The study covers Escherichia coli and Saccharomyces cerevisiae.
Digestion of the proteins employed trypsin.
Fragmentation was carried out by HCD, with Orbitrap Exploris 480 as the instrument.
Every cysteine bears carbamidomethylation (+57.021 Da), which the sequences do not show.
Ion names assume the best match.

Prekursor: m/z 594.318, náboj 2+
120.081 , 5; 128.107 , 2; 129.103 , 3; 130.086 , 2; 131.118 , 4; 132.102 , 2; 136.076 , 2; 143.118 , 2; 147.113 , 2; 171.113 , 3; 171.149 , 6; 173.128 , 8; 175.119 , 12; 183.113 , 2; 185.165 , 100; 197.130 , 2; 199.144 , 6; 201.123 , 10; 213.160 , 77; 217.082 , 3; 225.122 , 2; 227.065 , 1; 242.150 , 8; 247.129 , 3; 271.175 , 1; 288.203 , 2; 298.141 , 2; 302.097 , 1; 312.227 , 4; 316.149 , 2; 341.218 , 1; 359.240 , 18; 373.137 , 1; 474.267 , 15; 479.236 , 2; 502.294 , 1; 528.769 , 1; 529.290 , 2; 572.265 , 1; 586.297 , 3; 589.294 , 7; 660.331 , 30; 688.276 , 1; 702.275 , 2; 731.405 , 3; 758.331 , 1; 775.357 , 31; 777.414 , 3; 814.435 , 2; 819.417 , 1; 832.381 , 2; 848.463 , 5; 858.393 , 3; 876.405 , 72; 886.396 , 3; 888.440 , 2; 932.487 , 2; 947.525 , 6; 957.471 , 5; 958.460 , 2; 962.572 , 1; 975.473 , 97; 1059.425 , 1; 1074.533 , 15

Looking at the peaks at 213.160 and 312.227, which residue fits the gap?
Gap: 99.067 | Match: valine (V) | Residue mass: 99.068

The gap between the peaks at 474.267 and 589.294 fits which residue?
That is a gap of 115.027, so it matches aspartate (D) (residue mass 115.027).

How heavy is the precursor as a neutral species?
Neutral mass = 2 × (m/z − 1.00728) = 1186.621 Da.

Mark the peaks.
{"171.149": "internal-VV-CO", "173.128": "internal-VT-CO", "175.119": "y(1)", "183.113": "internal-VT-H2O", "185.165": "a(2)", "199.144": "internal-VV", "201.123": "internal-VT", "213.160": "b(2)", "217.082": "internal-TD", "271.175": "y(2)-NH3", "288.203": "y(2)", "298.141": "internal-VTD-H2O", "302.097": "internal-DAD", "312.227": "b(3)", "316.149": "internal-VTD", "359.240": "y(3)", "373.137": "internal-ADDA", "474.267": "y(4)", "479.236": "y(9)-H2O++", "528.769": "y(10)-H2O++", "572.265": "y(5)-NH3", "589.294": "y(5)", "660.331": "y(6)", "758.331": "y(7)-NH3", "775.357": "y(7)", "858.393": "y(8)-H2O", "876.405": "y(8)", "957.471": "y(9)-H2O", "975.473": "y(9)", "1074.533": "y(10)"}

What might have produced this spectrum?
1. IVVTDADDALR	99%

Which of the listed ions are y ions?
y1, y2, y3, y4, y5, y6, y7, y8, y9 and y10.

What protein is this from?
UPF0194 membrane protein YbhG (ybhG, Q8X7Y9, Escherichia coli), residues 306 to 316.

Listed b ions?
b2 and b3.

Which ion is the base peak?
The peak at m/z 185.165 is the ion a(2), which here means the first 2 residues (IV), charge 1+, minus CO.